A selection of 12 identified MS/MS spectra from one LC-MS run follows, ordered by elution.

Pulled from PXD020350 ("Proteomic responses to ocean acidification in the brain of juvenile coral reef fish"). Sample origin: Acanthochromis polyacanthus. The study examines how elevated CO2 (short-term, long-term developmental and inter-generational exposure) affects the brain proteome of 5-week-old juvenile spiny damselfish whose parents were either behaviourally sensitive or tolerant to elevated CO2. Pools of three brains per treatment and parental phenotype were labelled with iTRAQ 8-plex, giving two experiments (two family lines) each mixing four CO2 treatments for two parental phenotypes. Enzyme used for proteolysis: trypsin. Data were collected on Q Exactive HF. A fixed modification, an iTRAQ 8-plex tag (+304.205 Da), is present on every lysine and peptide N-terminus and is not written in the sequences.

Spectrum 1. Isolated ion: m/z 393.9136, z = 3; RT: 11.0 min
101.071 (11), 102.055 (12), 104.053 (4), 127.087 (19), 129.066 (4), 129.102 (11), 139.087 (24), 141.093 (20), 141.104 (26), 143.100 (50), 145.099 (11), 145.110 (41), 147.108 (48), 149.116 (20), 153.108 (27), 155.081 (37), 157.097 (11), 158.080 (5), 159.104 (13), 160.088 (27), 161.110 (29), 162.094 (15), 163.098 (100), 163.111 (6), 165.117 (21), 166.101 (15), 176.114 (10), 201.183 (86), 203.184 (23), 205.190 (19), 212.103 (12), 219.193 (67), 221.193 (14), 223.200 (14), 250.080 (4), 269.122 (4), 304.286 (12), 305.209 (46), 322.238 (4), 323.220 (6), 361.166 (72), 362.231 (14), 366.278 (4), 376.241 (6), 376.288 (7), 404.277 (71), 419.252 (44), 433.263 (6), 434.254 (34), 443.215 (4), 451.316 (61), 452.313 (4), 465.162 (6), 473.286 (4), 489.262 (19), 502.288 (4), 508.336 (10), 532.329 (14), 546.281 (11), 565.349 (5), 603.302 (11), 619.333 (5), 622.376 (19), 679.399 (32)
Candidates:
1) VPGGGGK - high, 90%
Interpreted peaks: 451.316 (y1) | 508.336 (y2) | 622.376 (y4) | 679.399 (y5) | 404.277 (b1) | 305.209 (cleaved tag)

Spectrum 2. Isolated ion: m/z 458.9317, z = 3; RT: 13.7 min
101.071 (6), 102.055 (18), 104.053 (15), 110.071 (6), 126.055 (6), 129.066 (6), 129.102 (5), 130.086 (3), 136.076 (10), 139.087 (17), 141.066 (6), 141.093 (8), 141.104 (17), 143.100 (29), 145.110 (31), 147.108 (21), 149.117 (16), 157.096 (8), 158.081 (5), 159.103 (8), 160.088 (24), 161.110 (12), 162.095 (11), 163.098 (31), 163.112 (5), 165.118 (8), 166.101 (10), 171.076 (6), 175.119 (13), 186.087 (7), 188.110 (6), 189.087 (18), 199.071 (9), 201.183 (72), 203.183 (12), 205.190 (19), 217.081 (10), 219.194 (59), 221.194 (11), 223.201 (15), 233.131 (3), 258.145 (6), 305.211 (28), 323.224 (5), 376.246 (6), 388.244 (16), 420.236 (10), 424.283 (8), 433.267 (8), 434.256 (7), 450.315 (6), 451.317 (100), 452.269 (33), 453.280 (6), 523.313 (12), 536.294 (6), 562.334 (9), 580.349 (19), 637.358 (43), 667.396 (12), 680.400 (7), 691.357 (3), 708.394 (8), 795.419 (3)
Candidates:
1) FAGGASEK - very high, 98%
Interpreted peaks: 451.317 (y1) | 667.396 (y3) | 523.313 (b2) | 580.349 (b3) | 637.358 (b4) | 708.394 (b5) | 795.419 (b6) | 562.334 (b3-18) | 424.283 (a1) | 680.400 (a5) | 186.087 (AGG internal) | 102.055 (imm E) | 305.211 (cleaved tag)

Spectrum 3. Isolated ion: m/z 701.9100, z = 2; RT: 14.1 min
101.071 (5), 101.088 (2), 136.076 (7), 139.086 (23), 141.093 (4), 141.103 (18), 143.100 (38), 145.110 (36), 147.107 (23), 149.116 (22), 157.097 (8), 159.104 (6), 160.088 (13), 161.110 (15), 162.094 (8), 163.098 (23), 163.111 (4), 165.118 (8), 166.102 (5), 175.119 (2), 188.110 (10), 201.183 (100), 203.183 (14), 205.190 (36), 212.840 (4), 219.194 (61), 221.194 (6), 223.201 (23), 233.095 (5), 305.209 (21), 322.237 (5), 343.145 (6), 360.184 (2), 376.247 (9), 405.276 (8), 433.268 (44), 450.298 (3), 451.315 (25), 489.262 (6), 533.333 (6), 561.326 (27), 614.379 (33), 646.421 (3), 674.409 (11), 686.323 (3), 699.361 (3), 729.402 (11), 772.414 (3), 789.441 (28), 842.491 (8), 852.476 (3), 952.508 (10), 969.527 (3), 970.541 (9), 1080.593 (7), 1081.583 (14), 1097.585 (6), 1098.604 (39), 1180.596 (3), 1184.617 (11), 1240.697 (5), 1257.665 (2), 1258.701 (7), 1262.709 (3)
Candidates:
1) QAGIDYK - very high, 99%
Interpreted peaks: 451.315 (y1) | 614.379 (y2) | 729.402 (y3) | 842.491 (y4) | 970.541 (y6) | 433.268 (b1) | 561.326 (b3) | 674.409 (b4) | 789.441 (b5) | 952.508 (b6) | 772.414 (b5-17) | 405.276 (a1) | 533.333 (a3) | 101.071 (imm Q) | 136.076 (imm Y) | 305.209 (cleaved tag)

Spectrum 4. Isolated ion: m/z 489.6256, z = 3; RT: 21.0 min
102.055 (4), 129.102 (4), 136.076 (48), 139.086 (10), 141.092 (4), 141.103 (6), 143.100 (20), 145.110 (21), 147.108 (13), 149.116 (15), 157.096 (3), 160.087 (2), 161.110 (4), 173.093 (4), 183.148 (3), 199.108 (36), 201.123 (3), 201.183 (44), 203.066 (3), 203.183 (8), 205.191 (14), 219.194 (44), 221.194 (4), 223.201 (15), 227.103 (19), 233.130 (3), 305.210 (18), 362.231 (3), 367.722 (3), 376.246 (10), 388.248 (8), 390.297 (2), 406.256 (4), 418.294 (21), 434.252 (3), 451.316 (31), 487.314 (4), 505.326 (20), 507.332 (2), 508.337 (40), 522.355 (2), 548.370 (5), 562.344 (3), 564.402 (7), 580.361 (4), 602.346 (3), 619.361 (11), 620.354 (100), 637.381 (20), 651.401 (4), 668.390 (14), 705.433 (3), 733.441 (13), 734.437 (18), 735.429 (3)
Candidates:
1) LSDIPEGK - very high, 99%
Interpreted peaks: 451.316 (y1) | 508.337 (y2) | 637.381 (y3) | 734.437 (y4) | 367.722 (y4^2) | 418.294 (b1) | 505.326 (b2) | 620.354 (b3) | 733.441 (b4) | 619.361 (y3-18) | 487.314 (b2-18) | 602.346 (b3-18) | 390.297 (a1) | 102.055 (imm E) | 305.210 (cleaved tag)

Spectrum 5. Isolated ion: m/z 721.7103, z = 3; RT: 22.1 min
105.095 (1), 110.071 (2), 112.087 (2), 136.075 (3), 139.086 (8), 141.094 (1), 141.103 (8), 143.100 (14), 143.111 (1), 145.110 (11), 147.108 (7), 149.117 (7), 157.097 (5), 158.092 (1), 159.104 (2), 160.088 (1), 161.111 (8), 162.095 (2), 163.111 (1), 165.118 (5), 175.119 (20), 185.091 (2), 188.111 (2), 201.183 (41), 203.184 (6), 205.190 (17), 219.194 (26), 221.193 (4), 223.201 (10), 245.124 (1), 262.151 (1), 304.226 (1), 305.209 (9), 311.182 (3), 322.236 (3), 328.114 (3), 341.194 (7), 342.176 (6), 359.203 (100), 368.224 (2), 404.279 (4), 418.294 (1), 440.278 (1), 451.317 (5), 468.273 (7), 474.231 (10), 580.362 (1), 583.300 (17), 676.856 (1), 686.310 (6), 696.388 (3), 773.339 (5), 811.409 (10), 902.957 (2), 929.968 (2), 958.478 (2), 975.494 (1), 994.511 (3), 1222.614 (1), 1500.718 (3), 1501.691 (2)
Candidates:
1) YDLDFKSPDDPSR - very high, 99%
Interpreted peaks: 175.119 (y1) | 262.151 (y2) | 359.203 (y3) | 474.231 (y4) | 686.310 (y6) | 773.339 (y7) | 676.856 (y9^2) | 468.273 (b1) | 583.300 (b2) | 696.388 (b3) | 811.409 (b4) | 958.478 (b5) | 902.957 (b10^2) | 158.092 (y1-17) | 245.124 (y2-17) | 341.194 (y3-18) | 342.176 (y3-17) | 440.278 (a1) | 157.097 (SP-28 internal) | 185.091 (SP internal) | 328.114 (PDD internal) | 112.087 (imm R-17) | 136.075 (imm Y) | 305.209 (cleaved tag)

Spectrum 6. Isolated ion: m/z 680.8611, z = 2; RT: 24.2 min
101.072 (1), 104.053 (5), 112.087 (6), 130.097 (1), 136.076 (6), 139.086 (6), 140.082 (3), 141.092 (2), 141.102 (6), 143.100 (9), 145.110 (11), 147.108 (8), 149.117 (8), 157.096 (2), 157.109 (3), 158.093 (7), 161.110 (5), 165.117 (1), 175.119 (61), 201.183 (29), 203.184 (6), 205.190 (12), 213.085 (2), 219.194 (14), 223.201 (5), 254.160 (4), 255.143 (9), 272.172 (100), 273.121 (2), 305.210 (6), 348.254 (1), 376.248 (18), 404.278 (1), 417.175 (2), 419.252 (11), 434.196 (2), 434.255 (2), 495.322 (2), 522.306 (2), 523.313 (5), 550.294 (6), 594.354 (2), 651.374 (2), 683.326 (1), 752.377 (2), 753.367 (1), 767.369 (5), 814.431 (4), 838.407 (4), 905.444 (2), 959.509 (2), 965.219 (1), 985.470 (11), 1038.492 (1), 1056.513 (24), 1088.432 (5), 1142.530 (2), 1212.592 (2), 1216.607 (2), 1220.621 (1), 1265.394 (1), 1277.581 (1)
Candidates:
1) AFAGYLGSDR - very high, 99%
Interpreted peaks: 175.119 (y1) | 434.196 (y4) | 767.369 (y7) | 838.407 (y8) | 985.470 (y9) | 376.248 (b1) | 523.313 (b2) | 594.354 (b3) | 651.374 (b4) | 814.431 (b5) | 157.109 (y1-18) | 158.093 (y1-17) | 273.121 (y2-17) | 417.175 (y4-17) | 348.254 (a1) | 495.322 (a2) | 112.087 (imm R-17) | 136.076 (imm Y) | 305.210 (cleaved tag)

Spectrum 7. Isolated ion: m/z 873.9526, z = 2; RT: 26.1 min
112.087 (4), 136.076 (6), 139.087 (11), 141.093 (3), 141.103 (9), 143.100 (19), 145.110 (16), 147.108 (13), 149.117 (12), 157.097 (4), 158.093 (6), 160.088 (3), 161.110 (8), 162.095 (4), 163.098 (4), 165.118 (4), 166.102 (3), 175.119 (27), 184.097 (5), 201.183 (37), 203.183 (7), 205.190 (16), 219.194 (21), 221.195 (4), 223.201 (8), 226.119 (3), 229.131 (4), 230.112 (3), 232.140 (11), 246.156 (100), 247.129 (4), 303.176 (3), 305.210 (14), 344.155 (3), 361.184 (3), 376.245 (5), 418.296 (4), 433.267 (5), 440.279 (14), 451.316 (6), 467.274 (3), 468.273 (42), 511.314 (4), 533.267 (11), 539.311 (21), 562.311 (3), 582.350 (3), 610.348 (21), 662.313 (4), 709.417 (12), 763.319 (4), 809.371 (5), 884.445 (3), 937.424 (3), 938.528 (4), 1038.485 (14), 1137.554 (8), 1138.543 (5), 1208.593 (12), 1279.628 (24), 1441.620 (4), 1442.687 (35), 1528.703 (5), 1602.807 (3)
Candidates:
1) YAAVTQFEATDAR - very high, 99%
Interpreted peaks: 175.119 (y1) | 246.156 (y2) | 361.184 (y3) | 533.267 (y5) | 662.313 (y6) | 809.371 (y7) | 937.424 (y8) | 1038.485 (y9) | 1137.554 (y10) | 1208.593 (y11) | 1279.628 (y12) | 468.273 (b1) | 539.311 (b2) | 610.348 (b3) | 709.417 (b4) | 938.528 (b6) | 158.093 (y1-17) | 229.131 (y2-17) | 344.155 (y3-17) | 440.279 (a1) | 511.314 (a2) | 582.350 (a3) | 230.112 (TQ internal) | 112.087 (imm R-17) | 136.076 (imm Y) | 305.210 (cleaved tag)

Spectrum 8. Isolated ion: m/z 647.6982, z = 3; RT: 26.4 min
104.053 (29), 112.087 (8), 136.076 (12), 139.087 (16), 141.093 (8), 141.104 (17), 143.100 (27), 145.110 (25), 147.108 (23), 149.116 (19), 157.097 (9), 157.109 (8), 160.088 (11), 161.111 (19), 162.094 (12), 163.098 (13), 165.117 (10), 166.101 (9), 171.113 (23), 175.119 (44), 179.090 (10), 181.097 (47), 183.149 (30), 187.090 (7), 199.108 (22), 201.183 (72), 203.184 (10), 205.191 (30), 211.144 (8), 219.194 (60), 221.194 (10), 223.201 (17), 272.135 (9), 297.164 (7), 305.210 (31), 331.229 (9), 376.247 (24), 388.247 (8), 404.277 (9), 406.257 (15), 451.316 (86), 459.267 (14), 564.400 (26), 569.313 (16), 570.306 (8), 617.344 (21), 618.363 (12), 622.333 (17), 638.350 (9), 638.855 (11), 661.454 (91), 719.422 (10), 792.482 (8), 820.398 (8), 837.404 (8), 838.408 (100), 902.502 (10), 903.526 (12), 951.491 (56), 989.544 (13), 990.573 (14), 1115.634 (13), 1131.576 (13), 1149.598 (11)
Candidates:
1) TTDTDLPTMPLK - very high, 99%
Interpreted peaks: 451.316 (y1) | 564.400 (y2) | 661.454 (y3) | 331.229 (y3^2) | 406.257 (b1) | 622.333 (b3) | 838.408 (b5) | 951.491 (b6) | 1149.598 (b8) | 820.398 (b5-18) | 1131.576 (b8-18) | 104.053 (imm M) | 305.210 (cleaved tag)

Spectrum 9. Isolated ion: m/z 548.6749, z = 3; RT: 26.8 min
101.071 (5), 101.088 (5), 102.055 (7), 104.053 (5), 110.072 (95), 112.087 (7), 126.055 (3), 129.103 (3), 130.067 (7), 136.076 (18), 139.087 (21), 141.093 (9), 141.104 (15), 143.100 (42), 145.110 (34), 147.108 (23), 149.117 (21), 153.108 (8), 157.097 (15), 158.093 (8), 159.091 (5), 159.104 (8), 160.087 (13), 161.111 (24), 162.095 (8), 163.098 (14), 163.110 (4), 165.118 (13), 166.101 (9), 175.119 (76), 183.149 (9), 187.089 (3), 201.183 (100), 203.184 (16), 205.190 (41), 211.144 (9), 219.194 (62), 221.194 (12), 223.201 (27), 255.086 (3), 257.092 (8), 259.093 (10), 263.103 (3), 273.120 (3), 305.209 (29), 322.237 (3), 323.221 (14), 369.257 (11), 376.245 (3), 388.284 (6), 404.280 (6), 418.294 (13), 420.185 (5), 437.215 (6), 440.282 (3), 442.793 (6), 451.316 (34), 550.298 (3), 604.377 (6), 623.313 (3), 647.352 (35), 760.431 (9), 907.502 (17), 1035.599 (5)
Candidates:
1) KFLPLFDR - very high, 99%
Interpreted peaks: 175.119 (y1) | 437.215 (y3) | 550.298 (y4) | 647.352 (y5) | 760.431 (y6) | 907.502 (y7) | 369.257 (b1^2) | 442.793 (b2^2) | 158.093 (y1-17) | 273.120 (y2-17) | 420.185 (y3-17) | 112.087 (imm R-17)

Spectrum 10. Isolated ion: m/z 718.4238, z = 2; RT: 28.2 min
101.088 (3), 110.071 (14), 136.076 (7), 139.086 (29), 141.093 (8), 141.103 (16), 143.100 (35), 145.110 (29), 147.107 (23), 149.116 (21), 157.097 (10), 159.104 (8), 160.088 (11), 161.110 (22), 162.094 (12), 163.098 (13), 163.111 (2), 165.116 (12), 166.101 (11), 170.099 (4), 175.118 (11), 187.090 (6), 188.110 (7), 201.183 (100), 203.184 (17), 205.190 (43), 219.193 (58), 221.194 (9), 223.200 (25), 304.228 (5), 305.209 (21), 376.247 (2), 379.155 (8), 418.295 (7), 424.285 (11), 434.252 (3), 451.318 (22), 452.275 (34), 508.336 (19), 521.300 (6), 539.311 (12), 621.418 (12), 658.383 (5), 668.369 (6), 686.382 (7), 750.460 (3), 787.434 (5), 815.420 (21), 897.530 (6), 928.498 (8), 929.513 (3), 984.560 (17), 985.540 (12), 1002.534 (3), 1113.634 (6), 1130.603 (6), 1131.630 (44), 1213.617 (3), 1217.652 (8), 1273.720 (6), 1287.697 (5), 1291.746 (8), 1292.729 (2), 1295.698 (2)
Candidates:
1) FSFELGK - very high, 99%
Interpreted peaks: 451.318 (y1) | 508.336 (y2) | 621.418 (y3) | 750.460 (y4) | 897.530 (y5) | 984.560 (y6) | 452.275 (b1) | 539.311 (b2) | 686.382 (b3) | 815.420 (b4) | 928.498 (b5) | 521.300 (b2-18) | 668.369 (b3-18) | 424.285 (a1) | 658.383 (a3) | 305.209 (cleaved tag)

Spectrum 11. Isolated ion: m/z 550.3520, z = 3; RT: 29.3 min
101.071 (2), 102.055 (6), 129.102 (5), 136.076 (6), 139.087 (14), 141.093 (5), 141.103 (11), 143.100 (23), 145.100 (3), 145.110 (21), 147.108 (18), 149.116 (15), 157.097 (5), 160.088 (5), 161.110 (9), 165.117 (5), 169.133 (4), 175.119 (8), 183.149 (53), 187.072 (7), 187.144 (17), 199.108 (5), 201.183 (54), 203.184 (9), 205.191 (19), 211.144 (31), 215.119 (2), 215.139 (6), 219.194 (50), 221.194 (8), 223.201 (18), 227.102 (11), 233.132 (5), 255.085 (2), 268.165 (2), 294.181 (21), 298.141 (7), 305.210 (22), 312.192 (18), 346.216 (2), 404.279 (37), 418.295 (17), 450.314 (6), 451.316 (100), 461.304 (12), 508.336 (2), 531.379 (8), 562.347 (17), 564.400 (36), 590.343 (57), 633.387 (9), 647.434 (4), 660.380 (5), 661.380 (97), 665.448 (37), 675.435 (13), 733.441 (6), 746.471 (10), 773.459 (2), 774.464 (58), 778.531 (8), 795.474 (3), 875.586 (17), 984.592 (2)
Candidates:
1) VGEALPLTLK - very high, 99%
Interpreted peaks: 451.316 (y1) | 564.400 (y2) | 665.448 (y3) | 778.531 (y4) | 875.586 (y5) | 404.279 (b1) | 461.304 (b2) | 590.343 (b3) | 661.380 (b4) | 774.464 (b5) | 984.592 (b7) | 647.434 (y3-18) | 562.347 (a3) | 633.387 (a4) | 746.471 (a5) | 183.149 (LP-28 internal) | 187.072 (GE internal) | 187.144 (LT-28 internal) | 211.144 (LP internal) | 215.139 (LT internal) | 294.181 (PLT-18 internal) | 312.192 (PLT internal) | 102.055 (imm E) | 305.210 (cleaved tag)

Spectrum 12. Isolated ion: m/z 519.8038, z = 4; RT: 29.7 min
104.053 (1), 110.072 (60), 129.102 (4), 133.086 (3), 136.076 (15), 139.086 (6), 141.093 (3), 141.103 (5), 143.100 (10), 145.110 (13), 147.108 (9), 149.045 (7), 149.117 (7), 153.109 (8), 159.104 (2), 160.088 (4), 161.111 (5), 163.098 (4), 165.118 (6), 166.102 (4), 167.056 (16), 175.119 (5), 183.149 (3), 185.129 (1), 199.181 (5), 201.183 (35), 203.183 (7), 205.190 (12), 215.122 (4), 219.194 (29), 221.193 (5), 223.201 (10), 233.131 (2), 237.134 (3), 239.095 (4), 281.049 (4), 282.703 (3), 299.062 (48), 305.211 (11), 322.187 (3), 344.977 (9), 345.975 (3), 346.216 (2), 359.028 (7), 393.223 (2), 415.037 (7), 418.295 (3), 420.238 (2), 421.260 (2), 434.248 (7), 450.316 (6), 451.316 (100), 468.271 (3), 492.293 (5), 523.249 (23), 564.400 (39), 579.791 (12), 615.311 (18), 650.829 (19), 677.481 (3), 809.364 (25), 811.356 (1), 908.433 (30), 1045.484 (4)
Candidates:
1) EMEDVHLAAVILK - very high, 99%
Interpreted peaks: 451.316 (y1) | 564.400 (y2) | 282.703 (y2^2) | 677.481 (y3) | 434.248 (b1) | 809.364 (b4) | 908.433 (b5) | 1045.484 (b6) | 523.249 (b6^2) | 579.791 (b7^2) | 615.311 (b8^2) | 650.829 (b9^2) | 185.129 (LA internal) | 237.134 (VH internal) | 322.187 (HLA internal) | 393.223 (HLAA internal) | 104.053 (imm M) | 110.072 (imm H) | 305.211 (cleaved tag)